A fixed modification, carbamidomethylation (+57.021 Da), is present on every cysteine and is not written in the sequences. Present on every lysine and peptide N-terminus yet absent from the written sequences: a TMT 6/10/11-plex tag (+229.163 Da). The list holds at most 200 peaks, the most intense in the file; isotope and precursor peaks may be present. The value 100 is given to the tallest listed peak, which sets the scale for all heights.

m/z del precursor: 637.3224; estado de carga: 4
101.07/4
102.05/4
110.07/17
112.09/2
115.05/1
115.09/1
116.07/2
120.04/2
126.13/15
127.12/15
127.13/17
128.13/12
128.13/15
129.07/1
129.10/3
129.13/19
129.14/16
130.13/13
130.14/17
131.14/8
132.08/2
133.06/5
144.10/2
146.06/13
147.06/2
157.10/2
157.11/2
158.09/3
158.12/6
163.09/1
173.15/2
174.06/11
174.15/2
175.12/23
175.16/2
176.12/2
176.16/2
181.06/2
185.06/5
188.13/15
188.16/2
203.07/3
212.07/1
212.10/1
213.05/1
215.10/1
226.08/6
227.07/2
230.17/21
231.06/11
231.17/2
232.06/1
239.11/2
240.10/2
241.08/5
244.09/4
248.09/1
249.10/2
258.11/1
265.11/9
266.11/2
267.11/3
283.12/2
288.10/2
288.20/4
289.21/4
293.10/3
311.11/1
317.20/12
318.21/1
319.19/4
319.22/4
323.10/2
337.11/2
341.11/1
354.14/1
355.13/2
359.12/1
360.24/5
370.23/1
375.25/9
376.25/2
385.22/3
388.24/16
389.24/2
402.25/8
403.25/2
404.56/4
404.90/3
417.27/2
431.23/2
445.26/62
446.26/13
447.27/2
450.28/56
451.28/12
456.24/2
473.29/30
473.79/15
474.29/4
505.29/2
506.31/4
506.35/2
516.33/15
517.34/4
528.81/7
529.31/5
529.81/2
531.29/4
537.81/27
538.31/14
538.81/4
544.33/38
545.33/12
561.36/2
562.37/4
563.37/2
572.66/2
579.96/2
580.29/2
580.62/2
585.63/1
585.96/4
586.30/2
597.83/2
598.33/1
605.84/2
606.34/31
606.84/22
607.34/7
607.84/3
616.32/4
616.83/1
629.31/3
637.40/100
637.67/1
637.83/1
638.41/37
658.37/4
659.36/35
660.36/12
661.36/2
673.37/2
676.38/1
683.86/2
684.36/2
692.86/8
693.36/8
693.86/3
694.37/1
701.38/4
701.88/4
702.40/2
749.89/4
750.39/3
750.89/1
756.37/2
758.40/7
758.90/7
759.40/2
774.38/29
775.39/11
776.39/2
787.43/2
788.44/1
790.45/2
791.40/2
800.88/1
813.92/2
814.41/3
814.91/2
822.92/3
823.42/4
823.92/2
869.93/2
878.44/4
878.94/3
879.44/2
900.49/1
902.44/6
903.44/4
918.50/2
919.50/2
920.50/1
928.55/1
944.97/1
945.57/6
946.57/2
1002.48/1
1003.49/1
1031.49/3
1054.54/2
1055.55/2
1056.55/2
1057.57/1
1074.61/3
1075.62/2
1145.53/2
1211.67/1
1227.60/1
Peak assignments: 175.12 = y1, 288.20 = y2, 402.25 = y3, 531.29 = y4, 945.57 = y6, 473.29 = y6²⁺, 1074.61 = y7, 537.81 = y7²⁺, 1211.67 = y8, 606.34 = y8²⁺, 404.56 = y8³⁺, 701.38 = y9²⁺, 758.40 = y10²⁺, 822.92 = y11²⁺, 317.20 = b1, 388.24 = b2, 445.26 = b3, 544.33 = b4, 659.36 = b5, 774.38 = b6, 902.44 = b7, 1031.49 = b8, 1145.53 = b9, 157.11 = y1-H2O, 158.09 = y1-NH3, 385.22 = y3-NH3, 928.55 = y6-NH3, 528.81 = y7-H2O²⁺, 597.83 = y8-NH3²⁺, 692.86 = y9-NH3²⁺, 749.89 = y10-NH3²⁺, 813.92 = y11-H2O²⁺, 814.41 = y11-NH3²⁺, 878.44 = y12-NH3²⁺, 370.23 = b2-H2O, 756.37 = b6-H2O, 360.24 = a2, 417.27 = a3, 516.33 = a4, 1003.49 = a8, 129.07 = internal AG, 129.10 = internal GV-CO, 157.10 = internal GV, 203.07 = internal DD-CO, 215.10 = internal VD, 231.06 = internal DD, 239.11 = internal HE-CO, 240.10 = internal QE-H2O, 244.09 = internal DQ, 249.10 = internal HE-H2O, 258.11 = internal QE, 267.11 = internal HE, 359.12 = internal DDQ, 658.37 = internal GKEN, 673.37 = internal EGKE, 101.07 = immonium Q, 102.05 = immonium E, 110.07 = immonium H, 112.09 = immonium R-NH3, 230.17 = intact tag, 126.13 = reporter ion, 127.12 = reporter ion, 127.13 = reporter ion, 128.13 = reporter ion, 128.13 = reporter ion, 129.13 = reporter ion, 129.14 = reporter ion, 130.13 = reporter ion, 130.14 = reporter ion, 131.14 = reporter ion, 176.12 = y1+i, 231.17 = intact tag+i, 232.06 = internal DD+i, 318.21 = b1+i, 389.24 = b2+i, 403.25 = y3+i, 404.90 = y8³⁺+i, 446.26 = b3+i, 447.27 = b3+2i, 473.79 = y6²⁺+i, 474.29 = y6²⁺+2i, 517.34 = a4+i, 529.31 = y7-H2O²⁺+i, 529.81 = y7-H2O²⁺+2i, 538.31 = y7²⁺+i, 538.81 = y7²⁺+2i, 545.33 = b4+i, 598.33 = y8-NH3²⁺+i, 606.84 = y8²⁺+i, 607.34 = y8²⁺+2i, 607.84 = y8²⁺+3i, 660.36 = b5+i, 661.36 = b5+2i, 693.36 = y9-NH3²⁺+i, 693.86 = y9-NH3²⁺+2i, 694.37 = y9-NH3²⁺+3i, 701.88 = y9²⁺+i, 750.39 = y10-NH3²⁺+i, 750.89 = y10-NH3²⁺+2i, 758.90 = y10²⁺+i, 759.40 = y10²⁺+2i, 775.39 = b6+i, 776.39 = b6+2i, 814.91 = y11-NH3²⁺+i, 823.42 = y11²⁺+i, 823.92 = y11²⁺+2i, 878.94 = y12-NH3²⁺+i, 879.44 = y12-NH3²⁺+2i, 903.44 = b7+i, 946.57 = y6+i, 1075.62 = y7+i
Best candidate: SAGVDDQENW(kyn)HEGKENIR (90%)
Elemental formula: C101[13C]8H170N30[15N]2O38
Intensity explained: 66%
Species: Mus musculus
Neutral mass: 2545.260 Da
Residues whose order the peaks leave open: G13-K14

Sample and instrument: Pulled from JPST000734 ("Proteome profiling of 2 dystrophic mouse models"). Sampled organism(s): Mus musculus. Sample details: strain: C57BL/6 background; material: tibialis anterior muscle; health: mixed: healthy and Duchenne muscular dystrophy models; multiplexed genotypes: wild type, mdx, mdx52 (3 mice each); fraction: IEF fraction 48. Proteins were cut into peptides with trypsin. Acquired on Q Exactive with HCD.